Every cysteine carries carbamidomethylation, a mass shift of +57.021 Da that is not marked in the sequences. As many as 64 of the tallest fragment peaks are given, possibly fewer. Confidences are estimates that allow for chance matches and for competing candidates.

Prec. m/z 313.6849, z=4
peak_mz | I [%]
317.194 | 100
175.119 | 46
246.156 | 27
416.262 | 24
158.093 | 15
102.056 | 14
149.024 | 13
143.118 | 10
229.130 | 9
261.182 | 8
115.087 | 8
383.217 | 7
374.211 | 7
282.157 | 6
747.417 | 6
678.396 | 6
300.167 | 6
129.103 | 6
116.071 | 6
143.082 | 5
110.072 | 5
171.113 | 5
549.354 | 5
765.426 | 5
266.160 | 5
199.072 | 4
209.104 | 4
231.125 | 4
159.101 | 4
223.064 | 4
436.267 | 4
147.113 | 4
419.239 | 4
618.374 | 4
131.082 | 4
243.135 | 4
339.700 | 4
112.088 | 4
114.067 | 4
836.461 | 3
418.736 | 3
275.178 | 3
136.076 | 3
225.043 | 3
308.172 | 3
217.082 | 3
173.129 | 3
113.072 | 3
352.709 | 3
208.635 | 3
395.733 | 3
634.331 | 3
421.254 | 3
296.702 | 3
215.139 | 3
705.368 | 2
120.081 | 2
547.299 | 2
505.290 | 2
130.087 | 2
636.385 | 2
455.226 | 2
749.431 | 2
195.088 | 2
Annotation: 102.056: imm(E); 110.072: imm(H); 112.088: imm(R-NH3); 115.087: int(AA-CO); 143.082: int(AA); 143.118: int(GL-CO); 158.093: y1-NH3; 159.101: y3^2; 171.113: int(GL); 175.119: y1; 195.088: int(HG); 199.072: int(ES-H2O); 208.635: y4^2; 215.139: int(LE-CO); 217.082: int(ES); 229.130: y2-NH3; 243.135: int(LE); 246.156: y2; 266.160: b2; 275.178: b5^2; 300.167: y3-NH3; 308.172: int(HGL); 317.194: y3; 339.700: b6^2; 374.211: b7-H2O^2; 383.217: b7^2; 416.262: y4; 418.736: b8^2; 419.239: b4-NH3; 421.254: int(HGLL); 436.267: b4; 549.354: b5; 678.396: b6; 747.417: b7-H2O; 765.426: b7; 836.461: b8
Proposed peptides:
#1 KHGLLESAVAAR (0.99)
Elemental formula: C54H94N18O16
Monoisotopic mass: 1250.7095 Da
Mass error: +0.8 ppm
Bond coverage: 9 of 11
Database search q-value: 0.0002
Measured neutral mass: 1250.710 Da
Order not fixed by the main ion series: K1-H2, G3-L4

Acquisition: Peptides were generated by digestion with trypsin. Instrument = Q Exactive Plus.